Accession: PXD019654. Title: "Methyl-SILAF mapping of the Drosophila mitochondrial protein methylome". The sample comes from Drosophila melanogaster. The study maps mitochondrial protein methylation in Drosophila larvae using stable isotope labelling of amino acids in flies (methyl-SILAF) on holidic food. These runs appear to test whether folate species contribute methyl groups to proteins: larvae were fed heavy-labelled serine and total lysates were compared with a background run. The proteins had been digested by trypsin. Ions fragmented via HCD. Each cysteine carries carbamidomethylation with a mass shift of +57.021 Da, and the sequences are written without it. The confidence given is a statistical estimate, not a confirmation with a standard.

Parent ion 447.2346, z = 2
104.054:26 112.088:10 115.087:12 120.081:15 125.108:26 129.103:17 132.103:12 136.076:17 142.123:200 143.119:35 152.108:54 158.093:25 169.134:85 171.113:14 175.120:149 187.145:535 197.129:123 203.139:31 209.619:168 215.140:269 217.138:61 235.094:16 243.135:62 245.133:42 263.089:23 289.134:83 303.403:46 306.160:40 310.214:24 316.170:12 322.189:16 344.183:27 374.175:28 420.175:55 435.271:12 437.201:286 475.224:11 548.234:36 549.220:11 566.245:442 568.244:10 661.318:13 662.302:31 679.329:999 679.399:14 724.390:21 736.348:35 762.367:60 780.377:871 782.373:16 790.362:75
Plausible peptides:
* ITLEMMR: 0.99
Modified residues: none
Monoisotopic mass: 892.4510 Da
Bond coverage: 6 of 6
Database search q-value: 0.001
Species: Drosophila melanogaster
What each peak is: Imm-M = 104.05 | Imm-R-NH3 = 112.09 | y1-NH3 = 158.09 | y1 = 175.12 | a2 = 187.15 | b2-H2O = 197.13 | b2 = 215.14 | int. MM-CO = 235.09 | int. LE = 243.14 | int. MM = 263.09 | y2-NH3 = 289.13 | y2 = 306.16 | b3-H2O = 310.21 | int. TLE = 344.18 | int. LEM = 374.18 | y3-NH3 = 420.18 | y3 = 437.20 | int. TLEM = 475.22 | y4-H2O = 548.23 | y4-NH3 = 549.22 | y4 = 566.25 | y5-H2O = 661.32 | y5-NH3 = 662.30 | y5 = 679.33 | y6-H2O = 762.37 | y6 = 780.38